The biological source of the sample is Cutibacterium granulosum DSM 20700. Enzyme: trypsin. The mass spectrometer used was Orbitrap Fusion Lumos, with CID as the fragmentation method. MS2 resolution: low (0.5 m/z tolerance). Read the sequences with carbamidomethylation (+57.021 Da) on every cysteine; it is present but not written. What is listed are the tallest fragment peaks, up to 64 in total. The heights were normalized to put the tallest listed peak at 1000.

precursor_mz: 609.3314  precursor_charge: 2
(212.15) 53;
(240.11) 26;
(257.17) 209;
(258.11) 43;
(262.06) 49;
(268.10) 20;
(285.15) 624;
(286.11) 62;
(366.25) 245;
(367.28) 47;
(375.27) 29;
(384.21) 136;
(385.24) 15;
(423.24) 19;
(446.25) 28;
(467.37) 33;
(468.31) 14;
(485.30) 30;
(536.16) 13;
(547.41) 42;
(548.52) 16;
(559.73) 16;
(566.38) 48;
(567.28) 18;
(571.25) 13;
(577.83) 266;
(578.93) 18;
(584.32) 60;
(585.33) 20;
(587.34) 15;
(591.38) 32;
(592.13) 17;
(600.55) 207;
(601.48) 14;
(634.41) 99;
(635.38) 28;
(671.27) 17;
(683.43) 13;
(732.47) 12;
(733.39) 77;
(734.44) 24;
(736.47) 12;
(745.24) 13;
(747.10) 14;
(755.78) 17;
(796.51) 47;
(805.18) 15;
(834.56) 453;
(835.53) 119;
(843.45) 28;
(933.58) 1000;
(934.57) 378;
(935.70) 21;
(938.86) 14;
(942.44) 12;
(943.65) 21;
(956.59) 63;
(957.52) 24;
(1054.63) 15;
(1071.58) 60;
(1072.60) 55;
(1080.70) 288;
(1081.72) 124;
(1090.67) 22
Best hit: HFVTVSTALDK, high
PTMs: none
Molecular formula: C55H88N14O17
Calculated monoisotopic mass: 1216.6452 Da
Precursor error: +2.5 ppm
Bond coverage: 10 of 10
Organism: Cutibacterium granulosum
Marked peaks: a2 257.17, y2 262.06, b2 285.15, b3-H2O 366.25, y3 375.27, b3 384.21, b3 isotope 385.24, y4 446.25, b4 485.30, y5 547.41, y5 isotope 548.52, b5-H2O 566.38, b5-H2O isotope 567.28, b5 584.32, b5 isotope 585.33, p-H2O²⁺ 600.55, y6 634.41, y6 isotope 635.38, y7 733.39, y7 isotope 734.44, y8 834.56, y8 isotope 835.53, b8 843.45, y9 933.58, y9 isotope 934.57, b9 956.59, b9 isotope 957.52, b10 1071.58, y10 1080.70, y10 isotope 1081.72